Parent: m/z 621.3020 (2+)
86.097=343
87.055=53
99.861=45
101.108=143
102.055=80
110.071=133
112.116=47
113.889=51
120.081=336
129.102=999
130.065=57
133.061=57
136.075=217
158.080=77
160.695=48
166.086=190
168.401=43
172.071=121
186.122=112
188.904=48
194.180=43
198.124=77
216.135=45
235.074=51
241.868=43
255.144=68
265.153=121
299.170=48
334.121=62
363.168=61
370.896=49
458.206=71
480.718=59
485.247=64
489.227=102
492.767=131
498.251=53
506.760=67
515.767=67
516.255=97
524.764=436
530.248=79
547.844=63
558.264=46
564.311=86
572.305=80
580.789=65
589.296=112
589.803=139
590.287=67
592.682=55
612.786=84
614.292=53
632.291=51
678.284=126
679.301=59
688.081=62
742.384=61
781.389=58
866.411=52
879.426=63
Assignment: KSM[+15.9949]WEKGNVF, 0.99
Molecular formula: C56H84N14O16S; Explained intensity: 34%; Backbone bonds with an ion: 5 of 9; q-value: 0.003; Source protein: Caldesmon (CALD1, Q05682); Order not shown by the fragments: K1-S2, W4-E5, K6-N8
Peaks accounted for: Imm-N 87.055, a1+ 101.108, Imm-E 102.055, Imm-F 120.081, y1+ 166.086, b2-H2O+ 198.124, b2+ 216.135, y2+ 265.153, b3-CH4SO+ 299.170, b3+ 363.168, b8-NH3++ 480.718, b4-CH4SO+ 485.247, b8++ 489.227, b9-NH3++ 530.248, y5+ 564.311, p-CH4SO++ 589.296, p-CH4SO++ isotope 589.803, p-NH3++ 612.786, b5-CH4SO+ 614.292, b5+ 678.284, b6-CH4SO+ 742.384, y7+ 879.426

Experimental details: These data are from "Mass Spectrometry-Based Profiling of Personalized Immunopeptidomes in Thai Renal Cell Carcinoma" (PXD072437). Material from Homo sapiens was analysed. Experimental condition: material: kidney tumour tissue; clinical group: renal cell carcinoma; extract: HLA class I immunopeptides (W6/32 immunoprecipitation); fraction: 3. No protease step here; the peptides were measured undigested. Spectra were acquired on Q Exactive HF.